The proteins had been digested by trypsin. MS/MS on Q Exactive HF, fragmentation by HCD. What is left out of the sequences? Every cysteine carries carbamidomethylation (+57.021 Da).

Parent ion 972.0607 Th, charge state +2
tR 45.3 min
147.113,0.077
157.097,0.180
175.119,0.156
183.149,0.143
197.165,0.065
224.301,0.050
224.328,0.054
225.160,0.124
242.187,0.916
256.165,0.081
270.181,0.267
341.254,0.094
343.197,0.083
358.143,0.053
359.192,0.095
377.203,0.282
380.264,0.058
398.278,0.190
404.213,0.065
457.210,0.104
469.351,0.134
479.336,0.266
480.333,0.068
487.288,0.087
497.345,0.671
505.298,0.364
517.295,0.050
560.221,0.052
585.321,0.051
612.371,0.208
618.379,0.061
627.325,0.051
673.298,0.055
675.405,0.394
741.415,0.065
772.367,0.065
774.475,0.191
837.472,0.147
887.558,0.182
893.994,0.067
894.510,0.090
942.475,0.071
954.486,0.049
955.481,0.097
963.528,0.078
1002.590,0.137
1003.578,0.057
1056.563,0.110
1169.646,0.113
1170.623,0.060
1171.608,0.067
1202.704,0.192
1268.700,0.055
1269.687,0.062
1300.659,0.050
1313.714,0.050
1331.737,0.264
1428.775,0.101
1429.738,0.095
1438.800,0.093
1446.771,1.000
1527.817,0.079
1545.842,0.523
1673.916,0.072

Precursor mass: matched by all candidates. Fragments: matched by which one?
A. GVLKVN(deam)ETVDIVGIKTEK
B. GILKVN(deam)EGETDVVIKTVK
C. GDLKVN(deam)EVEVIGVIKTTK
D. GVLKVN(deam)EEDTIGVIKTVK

Option: A; peptide: GVLKVN(deam)ETVDIVGIKTEK.

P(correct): 99%
Peak annotations: y1 147.11 | y3 377.20 | y4 505.30 | y5 618.38 | y6 675.41 | y7 774.48 | y8 887.56 | y9 1002.59 | y11 1202.70 | y12 1331.74 | y13 1446.77 | y14 1545.84 | y15 1673.92 | y15++ 837.47 | b2 157.10 | b3 270.18 | b4 398.28 | b5 497.35 | b6 612.37 | b7 741.42 | b10 1056.56 | b11 1169.65 | b11++ 585.32 | b12 1268.70 | b14 1438.80 | y3-H2O 359.19 | y4-H2O 487.29 | y12-H2O 1313.71 | y13-H2O 1428.78 | y13-NH3 1429.74 | y14-H2O 1527.82 | b4-H2O 380.26 | b5-H2O 479.34 | a3 242.19 | a5 469.35 | internal VLK 341.25 | internal KVN(deam) 343.20